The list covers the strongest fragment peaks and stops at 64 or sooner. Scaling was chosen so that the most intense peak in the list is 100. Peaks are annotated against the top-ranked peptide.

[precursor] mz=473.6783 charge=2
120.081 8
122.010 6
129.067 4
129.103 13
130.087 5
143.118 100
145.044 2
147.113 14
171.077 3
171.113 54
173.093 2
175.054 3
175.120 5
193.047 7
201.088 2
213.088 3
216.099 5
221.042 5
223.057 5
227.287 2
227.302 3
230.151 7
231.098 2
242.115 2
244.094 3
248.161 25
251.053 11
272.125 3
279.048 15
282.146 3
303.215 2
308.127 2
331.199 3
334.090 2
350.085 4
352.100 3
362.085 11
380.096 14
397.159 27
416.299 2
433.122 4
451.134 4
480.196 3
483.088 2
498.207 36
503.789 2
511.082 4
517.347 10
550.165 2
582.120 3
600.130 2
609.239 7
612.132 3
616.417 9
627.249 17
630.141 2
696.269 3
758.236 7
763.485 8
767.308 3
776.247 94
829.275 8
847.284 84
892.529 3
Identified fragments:
m/z 143.118: a(2)
m/z 776.247: y(6)
m/z 847.284: y(7)
m/z 171.113: b(2)
m/z 498.207: y(4)
m/z 397.159: y(3)
m/z 248.161: y(2)
m/z 627.249: y(5)
m/z 279.048: int(C(mmts)E)
m/z 147.113: y(1)
m/z 380.096: int(C(mmts)ET)
m/z 129.103: y(1)-H2O
m/z 251.053: int(TC(mmts))
m/z 362.085: int(C(mmts)ET-H2O)
m/z 829.275: y(7)-H2O
m/z 758.236: y(6)-H2O
m/z 230.151: y(2)-H2O
m/z 609.239: y(5)-H2O
m/z 193.047: int(AC(mmts)-CO)
m/z 223.057: int(TC(mmts)-CO)
m/z 221.042: int(AC(mmts))
m/z 130.087: y(1)-NH3
m/z 451.134: int(AC(mmts)ET)
m/z 350.085: int(AC(mmts)E)
m/z 213.088: int(ET-H2O)
m/z 480.196: y(4)-H2O
m/z 352.100: int(TC(mmts)T)
m/z 334.090: int(TC(mmts)T-H2O)
m/z 231.098: int(ET)
Match: VAC(mmts)ETC(mmts)TK
P(correct): 0.99
Mods: methylthio (MMTS) blocking on C3 and methylthio (MMTS) blocking on C6
Elemental formula: C35H63N9O13S4
Precursor mass error: -0.8 ppm
Bonds covered: 7 of 7
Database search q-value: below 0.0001
Measured neutral mass: 945.342 Da
Order taken from the database: none

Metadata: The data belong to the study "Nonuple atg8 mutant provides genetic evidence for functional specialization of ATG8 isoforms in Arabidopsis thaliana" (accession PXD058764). The origin of the sample is Arabidopsis thaliana. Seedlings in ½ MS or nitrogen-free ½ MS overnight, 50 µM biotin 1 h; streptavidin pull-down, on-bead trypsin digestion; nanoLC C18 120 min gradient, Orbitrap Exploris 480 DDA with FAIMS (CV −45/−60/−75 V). Sample details: strain: Col-0; material: seedlings, 7-day-old; extract: streptavidin pull-down of biotinylated proteins, on-bead trypsin digest. Proteolysis: trypsin. Precursors were fragmented using HCD; instrument: Orbitrap Exploris 480.